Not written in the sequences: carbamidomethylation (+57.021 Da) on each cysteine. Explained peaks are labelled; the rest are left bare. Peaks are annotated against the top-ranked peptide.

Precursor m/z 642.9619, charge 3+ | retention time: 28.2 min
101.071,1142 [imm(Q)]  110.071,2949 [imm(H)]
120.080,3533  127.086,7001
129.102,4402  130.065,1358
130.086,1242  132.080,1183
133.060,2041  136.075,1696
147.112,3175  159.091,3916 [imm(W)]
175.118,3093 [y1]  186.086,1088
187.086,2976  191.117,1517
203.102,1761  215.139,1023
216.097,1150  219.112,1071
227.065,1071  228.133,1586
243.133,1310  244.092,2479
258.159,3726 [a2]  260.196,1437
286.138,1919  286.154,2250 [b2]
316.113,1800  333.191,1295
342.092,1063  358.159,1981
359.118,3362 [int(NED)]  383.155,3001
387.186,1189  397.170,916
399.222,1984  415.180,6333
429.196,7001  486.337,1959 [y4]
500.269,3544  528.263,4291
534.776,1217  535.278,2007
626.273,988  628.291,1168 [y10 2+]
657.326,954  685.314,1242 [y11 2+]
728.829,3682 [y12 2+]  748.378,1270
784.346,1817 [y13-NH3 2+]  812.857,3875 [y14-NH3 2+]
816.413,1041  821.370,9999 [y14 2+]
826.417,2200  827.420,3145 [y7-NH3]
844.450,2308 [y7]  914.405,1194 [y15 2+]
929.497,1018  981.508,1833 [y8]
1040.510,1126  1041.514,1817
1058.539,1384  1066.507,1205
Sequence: VWGQSNCNHNEDVIVR (90%)
Mods: only the fixed ones
Calculated mass: 1925.8802 Da
Intensity explained: 35%
From protein: Deleted in malignant brain tumors 1 protein-like (LOC116299620, A0A6P8IDD0)
Neutral mass: 1925.864 Da
Order taken from the database: G3-Q4, C7-N8, N10-D12, V13-V15

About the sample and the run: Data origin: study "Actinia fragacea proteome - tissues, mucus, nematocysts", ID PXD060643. The sample analysed here came from Actinia fragacea. Experimental condition: extract: SDT buffer protein extract, trypsin digest. Digestion: trypsin. The instrument in this experiment was Q Exactive HF; ions were fragmented by HCD.